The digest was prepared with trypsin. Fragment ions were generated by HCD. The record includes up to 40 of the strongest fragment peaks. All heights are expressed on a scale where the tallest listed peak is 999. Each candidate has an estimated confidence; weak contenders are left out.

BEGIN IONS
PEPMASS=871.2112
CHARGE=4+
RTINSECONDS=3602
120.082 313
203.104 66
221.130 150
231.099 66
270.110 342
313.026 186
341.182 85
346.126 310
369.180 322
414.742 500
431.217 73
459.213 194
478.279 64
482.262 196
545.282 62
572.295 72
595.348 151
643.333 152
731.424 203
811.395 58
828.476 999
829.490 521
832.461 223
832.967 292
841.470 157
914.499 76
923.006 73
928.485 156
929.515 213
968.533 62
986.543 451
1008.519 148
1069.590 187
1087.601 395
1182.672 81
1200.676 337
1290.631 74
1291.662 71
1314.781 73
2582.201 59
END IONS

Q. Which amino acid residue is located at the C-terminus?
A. Arginine [R].

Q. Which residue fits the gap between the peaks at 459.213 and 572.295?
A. Difference 113.082, in line with leucine or isoleucine (L/I) (residue mass 113.084).

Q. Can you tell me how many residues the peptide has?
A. Residues: 32.

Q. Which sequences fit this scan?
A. TEDLIAWVSQFVTFYPGDVILTGTPPGVGVFR (0.99)

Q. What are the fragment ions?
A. 478.279 y4, 731.424 y7, 828.476 y8, 414.742 y8++, 929.515 y9, 986.543 y10, 1087.601 y11, 1200.676 y12, 841.470 y17++, 923.006 y18++, 231.099 b2, 346.126 b3, 459.213 b4, 572.295 b5, 643.333 b6, 928.485 b8, 1290.631 b11, 968.533 y10-H2O, 1069.590 y11-H2O, 1182.672 y12-H2O, 832.461 y17-H2O++, 832.967 y17-NH3++, 914.499 y18-NH3++, 811.395 b7-H2O, 203.104 a2, 431.217 a4, 270.110 internal PGD, 369.180 internal PGDV, 482.262 internal PGDVI, 595.348 internal PGDVIL, 120.082 Imm-F

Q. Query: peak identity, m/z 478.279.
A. You are looking at y4 at m/z 478.279, which corresponds to the last 4 residues (GVFR), charge 1+.

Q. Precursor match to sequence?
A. Error +5.4 ppm vs. calculated m/z 871.2065.